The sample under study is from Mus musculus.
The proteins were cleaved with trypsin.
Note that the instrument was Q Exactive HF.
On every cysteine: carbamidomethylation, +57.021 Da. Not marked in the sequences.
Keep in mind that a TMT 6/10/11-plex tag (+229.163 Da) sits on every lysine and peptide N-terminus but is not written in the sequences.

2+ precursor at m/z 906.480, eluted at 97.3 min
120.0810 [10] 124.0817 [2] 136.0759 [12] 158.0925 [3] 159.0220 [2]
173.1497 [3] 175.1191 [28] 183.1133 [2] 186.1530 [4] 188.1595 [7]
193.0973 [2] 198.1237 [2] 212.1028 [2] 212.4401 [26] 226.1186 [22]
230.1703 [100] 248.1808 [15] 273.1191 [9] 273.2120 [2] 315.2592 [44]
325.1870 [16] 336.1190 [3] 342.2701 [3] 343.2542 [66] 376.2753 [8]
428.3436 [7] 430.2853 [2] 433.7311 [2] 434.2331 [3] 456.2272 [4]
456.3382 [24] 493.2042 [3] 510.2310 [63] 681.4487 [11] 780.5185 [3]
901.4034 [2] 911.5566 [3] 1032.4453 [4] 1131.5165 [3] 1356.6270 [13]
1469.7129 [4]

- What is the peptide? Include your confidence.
  LLPQVMYLDGYDR
Confidence: high

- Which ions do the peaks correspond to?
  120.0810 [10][unassigned] 124.0817 [2][unassigned] 136.0759 [12][imm Y] 158.0925 [3][y1-NH3] 159.0220 [2][unassigned]
173.1497 [3][unassigned] 175.1191 [28][y1] 183.1133 [2][unassigned] 186.1530 [4][unassigned] 188.1595 [7][unassigned]
193.0973 [2][unassigned] 198.1237 [2][internal-PQ-CO] 212.1028 [2][unassigned] 212.4401 [26][unassigned] 226.1186 [22][internal-PQ]
230.1703 [100][intact tag] 248.1808 [15][unassigned] 273.1191 [9][y2-NH3] 273.2120 [2][unassigned] 315.2592 [44][a1]
325.1870 [16][internal-PQV] 336.1190 [3][internal-DGY] 342.2701 [3][unassigned] 343.2542 [66][b1] 376.2753 [8][unassigned]
428.3436 [7][a2] 430.2853 [2][unassigned] 433.7311 [2][unassigned] 434.2331 [3][unassigned] 456.2272 [4][internal-PQVM]
456.3382 [24][b2] 493.2042 [3][y4-NH3] 510.2310 [63][y4] 681.4487 [11][b4] 780.5185 [3][b5]
901.4034 [2][y7] 911.5566 [3][b6] 1032.4453 [4][y8] 1131.5165 [3][y9] 1356.6270 [13][y11]
1469.7129 [4][y12]

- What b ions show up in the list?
  b1, b2, b4, b5 and b6.

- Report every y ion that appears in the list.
  y1, y4, y7, y8, y9, y11 and y12.